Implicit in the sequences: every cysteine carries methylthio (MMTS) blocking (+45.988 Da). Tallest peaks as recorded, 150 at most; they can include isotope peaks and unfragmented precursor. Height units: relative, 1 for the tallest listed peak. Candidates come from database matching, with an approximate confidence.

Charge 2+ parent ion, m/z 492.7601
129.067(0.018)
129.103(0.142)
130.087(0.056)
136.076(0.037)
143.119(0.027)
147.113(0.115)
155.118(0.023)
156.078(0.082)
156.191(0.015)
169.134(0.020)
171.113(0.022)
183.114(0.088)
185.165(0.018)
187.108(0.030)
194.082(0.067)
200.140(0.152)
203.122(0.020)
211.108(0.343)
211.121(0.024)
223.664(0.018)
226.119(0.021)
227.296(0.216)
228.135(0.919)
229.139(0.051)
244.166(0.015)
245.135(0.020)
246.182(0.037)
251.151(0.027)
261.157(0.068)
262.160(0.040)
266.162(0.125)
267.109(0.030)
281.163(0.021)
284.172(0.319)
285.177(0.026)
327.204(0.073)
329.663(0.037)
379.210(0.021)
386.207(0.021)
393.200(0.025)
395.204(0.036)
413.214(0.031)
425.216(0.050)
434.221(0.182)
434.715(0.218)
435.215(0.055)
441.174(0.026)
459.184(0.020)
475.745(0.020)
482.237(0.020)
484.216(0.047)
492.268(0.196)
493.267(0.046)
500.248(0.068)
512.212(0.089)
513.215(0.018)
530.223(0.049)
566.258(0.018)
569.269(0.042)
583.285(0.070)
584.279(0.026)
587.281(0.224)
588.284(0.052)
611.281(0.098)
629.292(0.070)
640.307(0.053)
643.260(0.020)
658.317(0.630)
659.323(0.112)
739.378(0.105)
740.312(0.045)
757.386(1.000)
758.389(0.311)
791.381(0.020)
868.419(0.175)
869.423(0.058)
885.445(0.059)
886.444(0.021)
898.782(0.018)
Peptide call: VQVASSEHK 99%
Mass error: +2.1 ppm | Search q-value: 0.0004 | Precursor neutral mass: 983.506 Da | Peptide ends: one end was not made by the enzyme
Labelled peaks:
ion	m/z
y7	757.386
b2	228.135
y6	658.317
b2-NH3	211.108
y2	284.172
y7 13C	758.389
y5	587.281
y8-NH3^2+	434.715
y8-H2O^2+	434.221
y8-NH3	868.419
a2	200.140
y1-H2O	129.103
y2-H2O	266.162
y1	147.113
y6 13C	659.323
y7-H2O	739.378
b3	327.204
y4	500.248
y8	885.445
y8-NH3 13C	869.423
y1-NH3	130.087
y8-NH3^2+ 13C	435.215
y6-H2O	640.307
y5 13C	588.284
b2 13C	229.139
y5-H2O	569.269
y6^2+	329.663
y3-H2O	395.204
y3	413.214
EH internal	267.109
VA-CO internal	143.119
SSEH internal	441.174
y2 13C	285.177
VA internal	171.113
y8 13C	886.444
QVAS internal	386.207
y4-H2O	482.237

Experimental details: This one is from Arabidopsis thaliana. Seedlings in ½ MS or nitrogen-free ½ MS overnight, 50 µM biotin 1 h; streptavidin pull-down, on-bead trypsin digestion; nanoLC C18 120 min gradient, Orbitrap Exploris 480 DDA with FAIMS (CV −45/−60/−75 V). Sample details: strain: Col-0; material: seedlings, 7-day-old; extract: streptavidin pull-down of biotinylated proteins, on-bead trypsin digest. Proteolysis was carried out with trypsin. Mass spectrometer: Orbitrap Exploris 480. Fragmentation method: HCD.